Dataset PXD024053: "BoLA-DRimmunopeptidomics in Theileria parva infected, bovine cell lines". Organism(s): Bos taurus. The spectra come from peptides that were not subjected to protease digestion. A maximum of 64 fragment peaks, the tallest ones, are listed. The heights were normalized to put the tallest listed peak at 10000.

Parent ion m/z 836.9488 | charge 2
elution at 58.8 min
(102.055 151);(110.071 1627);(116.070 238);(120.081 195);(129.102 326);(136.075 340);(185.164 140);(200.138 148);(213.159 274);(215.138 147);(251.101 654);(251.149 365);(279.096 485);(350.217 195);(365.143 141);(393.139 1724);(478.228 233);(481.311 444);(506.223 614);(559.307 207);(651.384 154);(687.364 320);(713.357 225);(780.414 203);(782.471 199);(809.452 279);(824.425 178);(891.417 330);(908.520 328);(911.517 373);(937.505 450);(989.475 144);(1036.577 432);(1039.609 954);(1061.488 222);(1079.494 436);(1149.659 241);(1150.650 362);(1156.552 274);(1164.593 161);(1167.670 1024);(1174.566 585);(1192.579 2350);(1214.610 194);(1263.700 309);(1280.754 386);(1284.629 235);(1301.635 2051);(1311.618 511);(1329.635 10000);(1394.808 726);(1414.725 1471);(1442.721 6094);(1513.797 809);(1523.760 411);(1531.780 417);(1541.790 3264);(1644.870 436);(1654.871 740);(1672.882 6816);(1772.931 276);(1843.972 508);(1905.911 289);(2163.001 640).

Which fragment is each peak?
1329.635 → b11
1672.882 → parent
1442.721 → b12
1541.790 → b13
1192.579 → b10
1301.635 → a11
393.139 → b3
110.071 → imm. H
1414.725 → a12
1167.670 → y10
1039.609 → y9
1513.797 → a13
251.101 → a2
506.223 → b4
1174.566 → b10-H2O
1311.618 → b11-H2O
279.096 → b2
481.311 → y4
1079.494 → b9
1280.754 → y11
911.517 → y8
251.149 → int LH
1150.650 → y10-NH3
136.075 → imm. Y
891.417 → b7
213.159 → y2-H2O
1149.659 → y10-H2O
478.228 → a4
713.357 → b12-NH3^2+
1061.488 → b9-H2O
782.471 → y7
350.217 → int HLV
1164.593 → a10
102.055 → imm. E
215.138 → int TL
365.143 → a3

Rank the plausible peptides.
DYNIQKESTLHLVL - 0.99

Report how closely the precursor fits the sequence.
The calculated m/z equals 836.9489; accordingly, the error equals -0.1 ppm.

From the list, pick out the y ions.
y4, y7, y8, y9, y10 and y11.

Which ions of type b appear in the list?
b2, b3, b4, b7, b9, b10, b11, b12 and b13.